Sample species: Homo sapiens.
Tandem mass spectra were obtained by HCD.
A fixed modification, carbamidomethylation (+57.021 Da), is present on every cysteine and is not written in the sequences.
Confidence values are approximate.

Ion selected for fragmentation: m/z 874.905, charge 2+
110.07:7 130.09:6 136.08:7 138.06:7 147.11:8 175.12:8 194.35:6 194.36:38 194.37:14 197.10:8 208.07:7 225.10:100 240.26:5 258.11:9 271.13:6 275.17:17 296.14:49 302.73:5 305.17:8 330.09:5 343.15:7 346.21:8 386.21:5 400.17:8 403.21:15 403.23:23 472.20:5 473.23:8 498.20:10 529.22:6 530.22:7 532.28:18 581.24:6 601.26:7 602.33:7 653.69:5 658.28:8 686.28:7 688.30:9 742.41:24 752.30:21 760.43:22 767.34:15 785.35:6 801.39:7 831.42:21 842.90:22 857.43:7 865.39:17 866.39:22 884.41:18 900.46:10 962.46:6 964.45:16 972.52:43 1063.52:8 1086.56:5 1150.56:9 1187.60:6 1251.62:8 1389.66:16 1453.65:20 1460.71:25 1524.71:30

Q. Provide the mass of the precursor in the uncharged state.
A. The calculation (m/z − 1.00728) × 2 returns 1747.795 Da.

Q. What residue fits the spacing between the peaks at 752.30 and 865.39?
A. The spacing of 113.09 matches leucine or isoleucine (L/I), whose residue mass is 113.08.

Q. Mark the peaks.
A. b2 225.10; b3 296.14; y14 1524.71; y14-CH4SO 1460.71; precursor-NH3^2+ 866.39; precursor-CH4SO^2+ 842.90; y6 752.30; y13 1453.65; b9 884.41; y7 865.39; y8 964.45; y13-CH4SO 1389.66; y3 403.21; b8-H2O 767.34; b5 498.20; y8-CH4SO 900.46; y10 1150.56; y6-CH4SO 688.30; a2 197.10; y11 1251.62; y1 175.12; y9 1063.52; y7-CH4SO 801.39; imm H 110.07; b7 686.28; b6-H2O 581.24; y11-CH4SO 1187.60; b8 785.35; y10-CH4SO 1086.56

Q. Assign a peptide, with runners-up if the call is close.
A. SHASDTSVVLSM(ox)DNNR (prob. 99%)

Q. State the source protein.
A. Keratin, type II cytoskeletal 2 oral (KRT76, Q01546), residues 331 to 346.

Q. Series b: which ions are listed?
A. b2, b3, b5, b7, b8 and b9.

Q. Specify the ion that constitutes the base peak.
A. The ion b2 gives the peak at m/z 225.10; it corresponds to the first 2 residues (SH), charge 1+.

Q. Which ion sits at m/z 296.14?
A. m/z 296.14 is b3: the first 3 residues (SHA), charge 1+.